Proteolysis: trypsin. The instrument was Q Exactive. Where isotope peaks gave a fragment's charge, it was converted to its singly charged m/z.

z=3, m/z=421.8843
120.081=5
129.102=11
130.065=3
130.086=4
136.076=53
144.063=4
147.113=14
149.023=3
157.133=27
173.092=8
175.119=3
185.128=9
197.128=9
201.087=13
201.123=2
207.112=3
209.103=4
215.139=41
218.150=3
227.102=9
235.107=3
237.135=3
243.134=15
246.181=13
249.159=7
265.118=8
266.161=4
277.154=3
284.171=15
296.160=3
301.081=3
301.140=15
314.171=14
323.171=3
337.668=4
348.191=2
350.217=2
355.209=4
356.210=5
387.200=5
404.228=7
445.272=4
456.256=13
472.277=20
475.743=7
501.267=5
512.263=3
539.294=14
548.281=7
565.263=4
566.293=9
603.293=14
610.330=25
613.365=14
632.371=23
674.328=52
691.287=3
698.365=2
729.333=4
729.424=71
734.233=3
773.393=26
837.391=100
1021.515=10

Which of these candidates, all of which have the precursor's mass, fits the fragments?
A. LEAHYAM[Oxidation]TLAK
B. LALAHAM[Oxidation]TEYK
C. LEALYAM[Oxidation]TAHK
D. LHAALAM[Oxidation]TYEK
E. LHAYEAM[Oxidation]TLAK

It's C: LEALYAM[Oxidation]TAHK. The b and y ion matches total 6 for A, 2 for B, 12 for C, 1 for D and 3 for E.

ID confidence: almost certain
Annotated peaks: 147.113 y(1), 284.171 y(2), 355.209 y(3), 456.256 y(4), 603.293 y(5), 674.328 y(6), 337.668 y(6)^2, 837.391 y(7), 475.743 y(8)^2, 1021.515 y(9), 243.134 b(2), 314.171 b(3), 129.102 y(1)-18, 130.086 y(1)-17, 266.161 y(2)-18, 539.294 y(5)-64, 610.330 y(6)-64, 773.393 y(7)-64, 296.160 b(3)-18, 215.139 a(2), 157.133 internal-AL-28, 173.092 internal-TA, 185.128 internal-AL, 201.087 internal-EA, 207.112 internal-YA-28, 209.103 internal-AH, 235.107 internal-YA, 249.159 internal-LY-28, 277.154 internal-LY, 348.191 internal-ALY, 136.076 imm. Y